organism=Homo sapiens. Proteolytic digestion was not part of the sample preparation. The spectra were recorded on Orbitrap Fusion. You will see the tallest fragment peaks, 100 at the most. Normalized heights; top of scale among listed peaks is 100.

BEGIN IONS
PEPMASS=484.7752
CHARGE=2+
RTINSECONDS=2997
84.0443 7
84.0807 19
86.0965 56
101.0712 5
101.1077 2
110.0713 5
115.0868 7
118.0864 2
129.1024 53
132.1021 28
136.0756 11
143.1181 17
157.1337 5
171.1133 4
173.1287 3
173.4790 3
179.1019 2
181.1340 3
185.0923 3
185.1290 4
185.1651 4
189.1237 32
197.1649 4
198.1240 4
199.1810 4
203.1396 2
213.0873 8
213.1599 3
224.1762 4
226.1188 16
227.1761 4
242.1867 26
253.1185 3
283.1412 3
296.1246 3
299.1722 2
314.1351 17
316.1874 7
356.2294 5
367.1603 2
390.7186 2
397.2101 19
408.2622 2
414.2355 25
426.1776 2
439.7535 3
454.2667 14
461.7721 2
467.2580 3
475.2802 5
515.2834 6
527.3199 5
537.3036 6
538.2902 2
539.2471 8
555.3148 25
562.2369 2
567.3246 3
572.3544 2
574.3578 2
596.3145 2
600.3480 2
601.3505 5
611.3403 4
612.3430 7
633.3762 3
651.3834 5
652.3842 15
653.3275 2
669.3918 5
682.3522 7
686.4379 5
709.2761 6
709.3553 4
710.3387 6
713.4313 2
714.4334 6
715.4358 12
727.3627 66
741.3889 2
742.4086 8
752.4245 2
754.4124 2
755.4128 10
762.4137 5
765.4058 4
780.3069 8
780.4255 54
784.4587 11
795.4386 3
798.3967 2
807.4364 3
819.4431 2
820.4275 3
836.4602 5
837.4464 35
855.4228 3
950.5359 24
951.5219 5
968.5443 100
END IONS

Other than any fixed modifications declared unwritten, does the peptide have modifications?
No, none to report.

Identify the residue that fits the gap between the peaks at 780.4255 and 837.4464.
The spacing of 57.0209 matches glycine (G), whose residue mass is 57.0215.

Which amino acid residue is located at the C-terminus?
L/I, leucine or isoleucine.

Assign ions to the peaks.
y1 +L (132.1021) | y2 +G (189.1237) | y4 +PQ (414.2355) | y5 +T (515.2834) | y7 +PD (727.3627) | b2 +KL (242.1867) | b4 +PD (454.2667) | b5 +T (555.3148) | b7 +PQ (780.4255) | b7(2+) (390.7186) | b8 +G (837.4464) | y2-H2O (171.1133) | y3-H2O (299.1722) | y4-NH3 (397.2101) | y7-H2O (709.3553) | y7-NH3 (710.3387) | b2-H2O (224.1762) | b5-H2O (537.3036) | b5-NH3 (538.2902) | b7-H2O (762.4137) | b8-H2O (819.4431) | b8-NH3 (820.4275) | a1 (101.1077) | a5 (527.3199) | precursor (968.5443) | internal PD-CO (185.0923) | internal PQ-CO (198.1240) | internal PD (213.0873) | internal PQ (226.1188) | internal PQG (283.1412) | internal PDT-H2O (296.1246) | internal PDT (314.1351) | internal PDTPQ (539.2471) | immonium Q-NH3 (84.0443) | immonium K-NH3 (84.0807) | immonium L/I (86.0965) | immonium Q (101.0712)

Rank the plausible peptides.
KLPDTPQGL
Chance of being right: 0.99
Likely interfering peptide: KLNPPTPSI, 2+, precursor 483.79. Ions: y3 (316.1874) | b3 (356.2294) | y6 (611.3403) | b6 (651.3834)